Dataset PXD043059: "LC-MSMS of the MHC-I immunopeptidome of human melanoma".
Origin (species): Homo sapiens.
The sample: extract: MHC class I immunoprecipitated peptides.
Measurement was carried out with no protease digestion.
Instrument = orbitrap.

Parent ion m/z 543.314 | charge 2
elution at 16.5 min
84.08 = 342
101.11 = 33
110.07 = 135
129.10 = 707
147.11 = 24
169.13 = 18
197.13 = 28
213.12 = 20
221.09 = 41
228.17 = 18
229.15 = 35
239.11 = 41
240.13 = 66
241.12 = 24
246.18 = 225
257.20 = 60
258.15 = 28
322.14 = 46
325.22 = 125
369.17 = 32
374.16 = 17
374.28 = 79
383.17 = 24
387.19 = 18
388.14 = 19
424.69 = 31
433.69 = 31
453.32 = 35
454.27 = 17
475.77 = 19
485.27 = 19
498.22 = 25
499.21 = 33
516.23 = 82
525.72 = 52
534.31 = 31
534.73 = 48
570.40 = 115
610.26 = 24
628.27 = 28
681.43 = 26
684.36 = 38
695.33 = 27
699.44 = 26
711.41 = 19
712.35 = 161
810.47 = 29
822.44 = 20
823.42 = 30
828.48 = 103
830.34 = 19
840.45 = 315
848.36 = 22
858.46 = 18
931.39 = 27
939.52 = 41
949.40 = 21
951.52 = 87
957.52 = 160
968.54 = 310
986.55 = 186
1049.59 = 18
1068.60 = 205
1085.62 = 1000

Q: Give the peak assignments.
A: 84.08 (immonium K-NH3), 101.11 (a1), 228.17 (y2-H2O), 229.15 (y2-NH3), 240.13 (b2-H2O), 241.12 (b2-NH3), 246.18 (y2), 258.15 (b2), 325.22 (internal PVK), 369.17 (b3-H2O), 374.28 (y3), 387.19 (b3), 388.14 (internal EEE), 453.32 (internal PVKK), 454.27 (internal EPVK), 475.77 (b8-H2O++), 498.22 (b4-H2O), 499.21 (b4-NH3), 516.23 (b4), 534.31 (precursor-H2O++), 570.40 (y5), 681.43 (y6-H2O), 684.36 (a6), 695.33 (b6-NH3), 699.44 (y6), 712.35 (b6), 810.47 (y7-H2O), 822.44 (b7-H2O), 823.42 (b7-NH3), 828.48 (y7), 840.45 (b7), 939.52 (y8-H2O), 951.52 (b8-NH3), 957.52 (y8), 968.54 (b8), 1085.62 (precursor)

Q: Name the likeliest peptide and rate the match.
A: KEEEPVKKV (0.99)

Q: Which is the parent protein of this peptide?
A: Heterogeneous nuclear ribonucleoprotein A/B (HNRNPAB, Q99729), residues 203 to 211.

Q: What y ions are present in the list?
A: y2, y3, y5, y6, y7 and y8.